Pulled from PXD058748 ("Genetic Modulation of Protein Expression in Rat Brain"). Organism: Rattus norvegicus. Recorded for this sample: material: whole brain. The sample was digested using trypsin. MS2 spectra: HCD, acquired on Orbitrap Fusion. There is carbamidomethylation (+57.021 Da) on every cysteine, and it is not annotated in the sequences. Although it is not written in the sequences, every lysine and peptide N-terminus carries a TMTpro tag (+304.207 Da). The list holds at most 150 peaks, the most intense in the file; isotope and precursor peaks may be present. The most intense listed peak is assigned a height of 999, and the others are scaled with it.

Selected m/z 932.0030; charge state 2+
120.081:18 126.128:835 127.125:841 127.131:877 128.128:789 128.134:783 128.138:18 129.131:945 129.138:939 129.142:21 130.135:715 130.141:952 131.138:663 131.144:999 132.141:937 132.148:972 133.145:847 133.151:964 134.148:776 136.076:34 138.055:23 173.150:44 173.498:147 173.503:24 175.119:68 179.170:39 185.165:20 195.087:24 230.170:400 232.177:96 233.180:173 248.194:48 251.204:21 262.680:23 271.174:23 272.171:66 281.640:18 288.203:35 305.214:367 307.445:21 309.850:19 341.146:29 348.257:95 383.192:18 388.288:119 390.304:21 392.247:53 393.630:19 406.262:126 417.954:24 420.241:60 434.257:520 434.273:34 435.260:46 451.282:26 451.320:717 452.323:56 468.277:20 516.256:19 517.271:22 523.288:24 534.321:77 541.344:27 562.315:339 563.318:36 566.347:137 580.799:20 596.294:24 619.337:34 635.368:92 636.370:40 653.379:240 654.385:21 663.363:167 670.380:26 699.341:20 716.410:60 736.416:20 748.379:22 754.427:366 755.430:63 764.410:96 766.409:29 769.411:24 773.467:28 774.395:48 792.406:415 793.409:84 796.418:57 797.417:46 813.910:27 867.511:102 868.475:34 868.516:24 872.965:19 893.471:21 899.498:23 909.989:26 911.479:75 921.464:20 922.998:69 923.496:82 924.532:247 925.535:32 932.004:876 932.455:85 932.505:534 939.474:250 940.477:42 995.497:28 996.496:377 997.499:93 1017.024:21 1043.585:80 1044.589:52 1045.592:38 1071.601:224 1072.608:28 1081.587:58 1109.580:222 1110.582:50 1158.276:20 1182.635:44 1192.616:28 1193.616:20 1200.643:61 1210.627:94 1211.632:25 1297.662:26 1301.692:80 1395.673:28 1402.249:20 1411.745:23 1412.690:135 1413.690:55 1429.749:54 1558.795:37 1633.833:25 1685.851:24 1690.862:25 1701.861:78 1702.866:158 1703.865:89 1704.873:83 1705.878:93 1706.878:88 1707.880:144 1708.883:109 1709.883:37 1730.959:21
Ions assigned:
y1+ +K: 451.32
y2+ +D: 566.35
y3+ +S: 653.38
y4+ +T: 754.43
y5+ +I: 867.51
y6+ +G: 924.53
y7+ +F: 1071.60
y8+ +E: 1200.64
y9+ +T: 1301.69
y10+ +Q: 1429.75
b1+ +E: 434.26
b2+ +Q: 562.32
b3+ +T: 663.36
b4+ +E: 792.41
b5+ +F: 939.47
b6+ +G: 996.50
b7+ +I: 1109.58
b8+ +T: 1210.63
b9+ +S: 1297.66
b10+ +D: 1412.69
y4-H2O+: 736.42
y8-H2O+: 1182.64
y10-H2O+: 1411.75
b4-H2O+: 774.40
b5-H2O+: 921.46
b8-H2O+: 1192.62
a1+: 406.26
a2+: 534.32
a3+: 635.37
a4+: 764.41
a5+: 911.48
a7+: 1081.59
precursor-H2O++: 923.00
precursor++: 932.00
imm F: 120.08
tag ion: 305.21
reporter: 126.13
reporter: 127.13
reporter: 127.13
reporter: 128.13
reporter: 128.13
reporter: 128.14
reporter: 129.13
reporter: 129.14
reporter: 129.14
reporter: 130.14
reporter: 130.14
reporter: 131.14
reporter: 131.14
reporter: 132.14
reporter: 132.15
reporter: 133.15
reporter: 133.15
reporter: 134.15
b1+ isotope: 435.26
y1+ isotope: 452.32
b2+ isotope: 563.32
a3+ isotope: 636.37
y3+ isotope: 654.39
y4+ isotope: 755.43
b4+ isotope: 793.41
y5+ isotope: 868.52
precursor-H2O++ isotope: 923.50
y6+ isotope: 925.54
precursor++ isotope: 932.51
b5+ isotope: 940.48
b6+ isotope: 997.50
y7+ isotope: 1072.61
b7+ isotope: 1110.58
b8-H2O+ isotope: 1193.62
b8+ isotope: 1211.63
b10+ isotope: 1413.69
Top hit: EQTEFGITSDK
Probability: 0.99
Modified residues: only the fixed ones
Chemical formula: C69[13C]14H133N15[15N]4O28
Calculated monoisotopic mass: 1861.9919 Da
Bond coverage: 10 of 10
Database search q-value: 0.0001
Protein: Inhibitor of nuclear factor kappa-B kinase subunit beta (Ikbkb, Q9QY78)
Residues: 499-509
Protein's organism: Rattus norvegicus
Precursor neutral mass: 1861.991 Da